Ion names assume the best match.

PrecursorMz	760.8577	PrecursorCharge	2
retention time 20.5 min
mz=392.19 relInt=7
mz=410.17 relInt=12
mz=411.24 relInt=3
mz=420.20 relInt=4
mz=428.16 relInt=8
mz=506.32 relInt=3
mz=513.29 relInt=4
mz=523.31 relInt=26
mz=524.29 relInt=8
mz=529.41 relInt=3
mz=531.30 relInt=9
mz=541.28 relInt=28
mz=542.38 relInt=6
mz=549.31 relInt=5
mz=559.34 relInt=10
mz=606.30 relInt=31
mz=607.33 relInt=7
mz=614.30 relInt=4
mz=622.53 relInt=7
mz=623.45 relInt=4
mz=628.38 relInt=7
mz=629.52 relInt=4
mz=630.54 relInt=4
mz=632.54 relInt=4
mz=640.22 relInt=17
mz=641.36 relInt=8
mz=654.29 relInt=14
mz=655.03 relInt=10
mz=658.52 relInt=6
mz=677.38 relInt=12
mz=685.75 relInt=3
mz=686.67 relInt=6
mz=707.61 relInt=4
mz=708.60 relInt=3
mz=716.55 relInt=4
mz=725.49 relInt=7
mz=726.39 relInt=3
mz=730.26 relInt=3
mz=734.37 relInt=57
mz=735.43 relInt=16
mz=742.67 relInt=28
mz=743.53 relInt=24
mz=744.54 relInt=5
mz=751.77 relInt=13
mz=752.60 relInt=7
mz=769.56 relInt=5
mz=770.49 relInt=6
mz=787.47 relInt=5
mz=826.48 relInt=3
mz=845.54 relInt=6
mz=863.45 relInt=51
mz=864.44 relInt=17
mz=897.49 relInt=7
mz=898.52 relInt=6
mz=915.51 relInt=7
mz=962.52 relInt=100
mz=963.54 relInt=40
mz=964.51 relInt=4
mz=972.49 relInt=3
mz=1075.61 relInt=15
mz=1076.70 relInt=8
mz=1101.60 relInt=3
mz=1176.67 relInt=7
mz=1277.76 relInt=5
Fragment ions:
mz,ion
420.20,y3
428.16,b4-18
531.30,a5 or y4-18
541.28,b5-18
549.31,y4
559.34,b5
606.30,y5
607.33,y5 isotope
658.52,b6
677.38,y6
734.37,y7
735.43,y7 isotope
751.77,precursor-18^2
770.49,b7-17
787.47,b7
826.48,b8-18
863.45,y8
864.44,y8 isotope
897.49,b9-18
915.51,b9
962.52,y9
963.54,y9 isotope
972.49,b10
1075.61,y10
1076.70,y10 isotope
1101.60,b11
1176.67,y11
1277.76,y12
Call: ENTTIVEGAGETD[+57.0215]K, probability 65%
Measured neutral mass: 1519.701 Da

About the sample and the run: The sample analysed here came from Bacillus subtilis subsp. subtilis str. 168. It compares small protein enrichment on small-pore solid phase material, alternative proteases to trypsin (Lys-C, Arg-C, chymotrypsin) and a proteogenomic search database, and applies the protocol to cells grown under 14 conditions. Sample conditions: strain: 168 trp+; material: cells (intracellular proteins); extract: Lys-C digest; method: LTQ Orbitrap Elite, CID. Cleavage enzyme: trypsin. Fragmentation was done with CID. The fragment scans are low resolution (about ±0.5 m/z).